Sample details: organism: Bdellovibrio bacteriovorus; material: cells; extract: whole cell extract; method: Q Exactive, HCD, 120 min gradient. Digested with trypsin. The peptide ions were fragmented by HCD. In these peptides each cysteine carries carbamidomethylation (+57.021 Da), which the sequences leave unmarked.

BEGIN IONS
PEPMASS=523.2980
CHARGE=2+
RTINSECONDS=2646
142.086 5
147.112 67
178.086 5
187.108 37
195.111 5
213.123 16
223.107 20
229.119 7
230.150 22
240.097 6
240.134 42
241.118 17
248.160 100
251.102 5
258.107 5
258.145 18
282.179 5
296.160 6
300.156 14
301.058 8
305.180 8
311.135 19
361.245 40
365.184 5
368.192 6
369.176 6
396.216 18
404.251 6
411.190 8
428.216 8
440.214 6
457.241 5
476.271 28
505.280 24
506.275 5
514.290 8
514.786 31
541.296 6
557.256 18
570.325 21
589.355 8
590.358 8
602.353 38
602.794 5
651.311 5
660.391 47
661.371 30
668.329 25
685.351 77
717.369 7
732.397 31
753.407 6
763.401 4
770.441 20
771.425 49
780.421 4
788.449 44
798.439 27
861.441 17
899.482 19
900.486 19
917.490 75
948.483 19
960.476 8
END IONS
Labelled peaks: y1 (147.112), y2 (248.160), y3 (361.245), y4 (476.271), y5 (589.355), y6 (660.391), y7 (788.449), y8 (917.490), b2 (258.145), b4 (457.241), b5 (570.325), b6 (685.351), b7 (798.439), b8 (899.482), y7-H2O (770.441), y7-NH3 (771.425), b2-H2O (240.134), b2-NH3 (241.118), b3-H2O (368.192), b3-NH3 (369.176), b4-NH3 (440.214), b6-NH3 (668.329), b7-H2O (780.421), a2 (230.150), p-H2O 2+ (514.290), p-NH3 2+ (514.786), int(LD) (229.119), int(EQ-H2O) (240.097), int(EQ) (258.107), int(ALD) (300.156), int(QALD) (428.216), b8 13C (900.486)
Top candidate: KEQALDITK, 0.50; alternatively KEQALDLTK, 0.50
Measured neutral mass: 1044.581 Da